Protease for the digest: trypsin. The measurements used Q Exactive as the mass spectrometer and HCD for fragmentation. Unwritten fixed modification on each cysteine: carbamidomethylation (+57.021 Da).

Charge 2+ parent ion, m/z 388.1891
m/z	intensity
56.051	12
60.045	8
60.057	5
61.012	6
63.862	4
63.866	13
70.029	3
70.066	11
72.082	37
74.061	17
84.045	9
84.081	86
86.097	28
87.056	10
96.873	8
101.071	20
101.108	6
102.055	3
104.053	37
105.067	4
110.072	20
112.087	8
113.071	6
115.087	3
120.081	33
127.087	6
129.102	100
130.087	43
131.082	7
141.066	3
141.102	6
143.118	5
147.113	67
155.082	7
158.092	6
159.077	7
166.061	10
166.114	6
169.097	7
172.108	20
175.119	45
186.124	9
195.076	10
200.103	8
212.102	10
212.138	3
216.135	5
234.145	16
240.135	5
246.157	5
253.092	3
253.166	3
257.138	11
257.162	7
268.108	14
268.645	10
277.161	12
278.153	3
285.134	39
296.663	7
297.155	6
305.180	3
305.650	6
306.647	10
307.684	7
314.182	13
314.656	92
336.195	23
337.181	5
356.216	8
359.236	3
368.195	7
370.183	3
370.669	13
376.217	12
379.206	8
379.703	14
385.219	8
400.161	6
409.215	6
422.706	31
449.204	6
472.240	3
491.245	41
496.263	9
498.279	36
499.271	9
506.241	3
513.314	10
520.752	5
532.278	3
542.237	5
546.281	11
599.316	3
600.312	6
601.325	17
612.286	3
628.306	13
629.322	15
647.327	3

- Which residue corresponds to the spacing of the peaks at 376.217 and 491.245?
  The residue matching the gap of 115.028 is aspartate (D), residue mass 115.027.

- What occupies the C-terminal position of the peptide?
  K (lysine).

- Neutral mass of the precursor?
  774.364 Da, from (m/z − 1.00728) × 2.

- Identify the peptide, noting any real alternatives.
  FHDAASK (99%)

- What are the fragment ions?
  129.102 → y1-18
314.656 → y6(2+)
84.081 → imm. K-17
147.113 → y1
130.087 → y1-17
491.245 → y5
285.134 → b2
120.081 → imm. F
110.072 → imm. H
234.145 → y2
628.306 → y6
376.217 → y4
257.138 → a2
60.045 → imm. S
305.650 → y6-18(2+)
101.108 → imm. K
400.161 → b3
542.237 → b5
216.135 → y2-18
305.180 → y3

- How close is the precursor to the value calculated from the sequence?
  The deviation from the calculated m/z of 388.1903 is -3.1 ppm.